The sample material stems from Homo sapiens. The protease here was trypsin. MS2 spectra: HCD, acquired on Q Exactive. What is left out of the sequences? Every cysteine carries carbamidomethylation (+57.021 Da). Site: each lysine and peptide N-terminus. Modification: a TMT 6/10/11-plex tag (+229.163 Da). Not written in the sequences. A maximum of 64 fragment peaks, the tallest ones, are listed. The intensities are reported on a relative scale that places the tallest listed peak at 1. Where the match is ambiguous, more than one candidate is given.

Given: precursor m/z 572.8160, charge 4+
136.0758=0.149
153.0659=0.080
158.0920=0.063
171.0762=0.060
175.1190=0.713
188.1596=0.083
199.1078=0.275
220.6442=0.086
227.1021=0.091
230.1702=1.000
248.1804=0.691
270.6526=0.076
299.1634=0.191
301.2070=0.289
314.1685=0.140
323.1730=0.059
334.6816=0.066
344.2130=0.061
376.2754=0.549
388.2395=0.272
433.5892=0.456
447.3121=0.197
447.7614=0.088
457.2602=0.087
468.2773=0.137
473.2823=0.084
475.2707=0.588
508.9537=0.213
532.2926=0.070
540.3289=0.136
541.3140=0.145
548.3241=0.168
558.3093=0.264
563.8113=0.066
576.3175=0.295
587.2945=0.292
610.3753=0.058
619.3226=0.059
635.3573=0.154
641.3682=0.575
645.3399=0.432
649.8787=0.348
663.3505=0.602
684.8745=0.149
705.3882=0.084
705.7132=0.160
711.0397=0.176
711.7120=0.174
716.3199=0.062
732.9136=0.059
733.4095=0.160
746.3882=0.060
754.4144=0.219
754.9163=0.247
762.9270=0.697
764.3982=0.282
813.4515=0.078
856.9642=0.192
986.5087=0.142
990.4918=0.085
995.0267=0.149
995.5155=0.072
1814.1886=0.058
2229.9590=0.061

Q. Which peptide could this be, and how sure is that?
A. ASSTSTPEPTRKPWER
Certainty: 99%
Other contenders: none found

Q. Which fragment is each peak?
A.
ion	m/z
whole tag	230.1702
y1	175.1190
y10(2+)	762.9270
b5	663.3505
b3	475.2707
y8-NH3(2+)	641.3682
y8(3+)	433.5892
b5-H2O	645.3399
y8(2+)	649.8787
b4	576.3175
y4	587.2945
b1	301.2070
b6	764.3982
int. TP	199.1078
b2	388.2395
b4-H2O	558.3093
y10-NH3(2+)+i	754.9163
y10-NH3(2+)	754.4144
y10(3+)	508.9537
y12(2+)	856.9642
a4	548.3241
a5	635.3573
int. PE	227.1021
b3-H2O	457.2602
b8	990.4918
y11(2+)	813.4515
y1-NH3	158.0920
b6-H2O	746.3882

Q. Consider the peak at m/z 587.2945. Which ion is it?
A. What appears at m/z 587.2945 is y4, namely the last 4 residues (PWER), charge 1+.